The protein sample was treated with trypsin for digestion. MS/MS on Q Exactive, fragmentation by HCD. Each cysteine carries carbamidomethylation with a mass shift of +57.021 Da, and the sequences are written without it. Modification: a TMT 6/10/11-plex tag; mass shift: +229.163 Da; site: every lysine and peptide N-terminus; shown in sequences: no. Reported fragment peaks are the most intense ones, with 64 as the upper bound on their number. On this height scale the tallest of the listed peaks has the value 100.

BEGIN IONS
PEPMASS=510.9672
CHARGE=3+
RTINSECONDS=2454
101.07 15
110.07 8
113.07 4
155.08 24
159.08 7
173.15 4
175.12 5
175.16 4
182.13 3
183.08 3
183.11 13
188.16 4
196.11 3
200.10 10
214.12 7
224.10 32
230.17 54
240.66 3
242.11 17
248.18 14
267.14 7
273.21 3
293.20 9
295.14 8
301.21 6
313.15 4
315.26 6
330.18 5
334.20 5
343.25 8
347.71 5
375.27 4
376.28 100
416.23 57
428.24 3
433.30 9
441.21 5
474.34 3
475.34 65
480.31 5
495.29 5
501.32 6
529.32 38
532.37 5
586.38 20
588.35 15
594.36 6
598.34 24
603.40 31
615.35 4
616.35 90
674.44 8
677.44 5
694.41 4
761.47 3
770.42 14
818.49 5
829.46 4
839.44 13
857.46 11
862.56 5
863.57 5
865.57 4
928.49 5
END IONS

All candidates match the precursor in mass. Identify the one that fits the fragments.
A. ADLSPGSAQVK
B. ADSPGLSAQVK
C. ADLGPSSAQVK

A

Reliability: 0.99
Matched peaks: 101.07 -> Imm-Q, 155.08 -> int. PG, 159.08 -> int. SA, 200.10 -> int. AQ, 224.10 -> int. SPG-H2O, 230.17 -> cleaved tag, 242.11 -> int. SPG, 273.21 -> a1, 301.21 -> b1, 313.15 -> int. PGSA, 376.28 -> y1, 416.23 -> b2, 441.21 -> int. PGSAQ, 475.34 -> y2, 501.32 -> a3, 529.32 -> b3, 586.38 -> y3-NH3, 588.35 -> a4, 598.34 -> b4-H2O, 603.40 -> y3, 616.35 -> b4, 674.44 -> y4, 761.47 -> y5, 770.42 -> b6, 818.49 -> y6, 829.46 -> a7, 839.44 -> b7-H2O, 857.46 -> b7, 928.49 -> b8